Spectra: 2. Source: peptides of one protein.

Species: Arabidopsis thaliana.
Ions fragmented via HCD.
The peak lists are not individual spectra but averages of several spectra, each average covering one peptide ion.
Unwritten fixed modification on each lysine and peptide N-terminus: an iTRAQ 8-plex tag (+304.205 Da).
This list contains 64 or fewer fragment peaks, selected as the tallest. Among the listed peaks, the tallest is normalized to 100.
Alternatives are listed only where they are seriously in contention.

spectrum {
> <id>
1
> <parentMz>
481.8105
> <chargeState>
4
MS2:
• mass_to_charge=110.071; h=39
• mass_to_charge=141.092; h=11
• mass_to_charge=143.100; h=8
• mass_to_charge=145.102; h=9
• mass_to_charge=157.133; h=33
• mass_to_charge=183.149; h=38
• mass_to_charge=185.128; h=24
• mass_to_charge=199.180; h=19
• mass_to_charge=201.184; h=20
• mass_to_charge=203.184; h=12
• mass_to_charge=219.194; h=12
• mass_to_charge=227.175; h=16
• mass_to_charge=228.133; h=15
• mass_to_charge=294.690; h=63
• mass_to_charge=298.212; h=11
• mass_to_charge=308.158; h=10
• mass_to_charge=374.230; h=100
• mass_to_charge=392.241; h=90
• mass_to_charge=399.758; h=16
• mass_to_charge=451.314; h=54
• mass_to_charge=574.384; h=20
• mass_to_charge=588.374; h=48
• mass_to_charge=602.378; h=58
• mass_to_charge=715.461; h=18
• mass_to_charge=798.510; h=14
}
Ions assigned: 110.071 is imm. H; 157.133 is internal LA-CO; 185.128 is internal LA; 199.180 is internal LL-CO; 227.175 is internal LL; 228.133 is internal LN; 294.690 is y_2++; 298.212 is internal LLA; 392.241 is b_1+; 399.758 is y_4++; 451.314 is y_1+; 574.384 is a_3+; 588.374 is y_2+; 602.378 is b_3+; 715.461 is b_4+; 798.510 is y_4+
Candidate: SPLLLALNPIHK
Conf.: almost certain, 99%

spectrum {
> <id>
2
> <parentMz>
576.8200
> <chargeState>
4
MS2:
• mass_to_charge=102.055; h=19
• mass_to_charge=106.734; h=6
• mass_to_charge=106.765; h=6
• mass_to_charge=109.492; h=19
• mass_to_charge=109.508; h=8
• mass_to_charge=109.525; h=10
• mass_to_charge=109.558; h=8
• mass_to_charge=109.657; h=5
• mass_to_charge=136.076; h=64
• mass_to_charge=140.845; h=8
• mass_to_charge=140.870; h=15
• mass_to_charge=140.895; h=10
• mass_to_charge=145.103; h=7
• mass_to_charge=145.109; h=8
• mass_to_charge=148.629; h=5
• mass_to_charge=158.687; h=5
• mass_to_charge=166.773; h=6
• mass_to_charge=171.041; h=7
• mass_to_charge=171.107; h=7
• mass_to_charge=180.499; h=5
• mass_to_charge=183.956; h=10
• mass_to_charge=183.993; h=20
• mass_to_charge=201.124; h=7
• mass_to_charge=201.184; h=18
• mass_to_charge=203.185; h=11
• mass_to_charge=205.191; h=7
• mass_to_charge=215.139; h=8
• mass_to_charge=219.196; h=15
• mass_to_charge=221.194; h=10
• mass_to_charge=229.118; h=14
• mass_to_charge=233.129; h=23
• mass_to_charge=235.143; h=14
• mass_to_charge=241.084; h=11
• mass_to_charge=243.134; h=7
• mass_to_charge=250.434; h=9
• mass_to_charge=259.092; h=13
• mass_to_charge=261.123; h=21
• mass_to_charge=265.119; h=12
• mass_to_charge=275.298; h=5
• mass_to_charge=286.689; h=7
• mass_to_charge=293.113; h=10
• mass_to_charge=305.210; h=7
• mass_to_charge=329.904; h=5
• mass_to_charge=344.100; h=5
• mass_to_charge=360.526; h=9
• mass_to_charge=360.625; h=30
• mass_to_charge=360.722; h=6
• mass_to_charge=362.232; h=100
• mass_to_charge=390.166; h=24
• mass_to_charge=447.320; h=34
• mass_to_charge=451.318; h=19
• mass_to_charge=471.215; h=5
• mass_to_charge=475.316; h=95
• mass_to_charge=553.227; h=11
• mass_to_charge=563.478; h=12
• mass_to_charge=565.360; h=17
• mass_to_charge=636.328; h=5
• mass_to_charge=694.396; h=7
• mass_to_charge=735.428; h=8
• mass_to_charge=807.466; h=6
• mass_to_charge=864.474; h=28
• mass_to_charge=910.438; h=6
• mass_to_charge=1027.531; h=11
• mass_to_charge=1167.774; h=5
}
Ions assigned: 102.055 is imm. E; 136.076 is imm. Y; 201.124 is internal VE-CO; 215.139 is internal EI-CO; 229.118 is internal VE; 233.129 is internal PY-CO; 241.084 is internal EE-H2O; 243.134 is internal EI; 259.092 is internal EE; 261.123 is internal PY; 265.119 is internal YE-CO; 293.113 is internal YE; 305.210 is cleaved tag; 362.232 is b_1+; 390.166 is internal PYE; 447.320 is a_2+; 451.318 is y_1+; 475.316 is b_2+; 553.227 is internal PYEY; 565.360 is y_2+; 694.396 is y_3+; 735.428 is b_4+; 807.466 is y_4+; 864.474 is b_5+; 1027.531 is b_6+
Candidate: GIPYEYVEEILENK
Conf.: almost certain, 99%

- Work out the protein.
  Glutathione S-transferase U5 (GSTU5, P46421).

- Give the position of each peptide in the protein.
  GIPYEYVEEILENK (29-42), SPLLLALNPIHK (43-54).

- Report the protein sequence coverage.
  12% coverage, from 26 of 224 residues.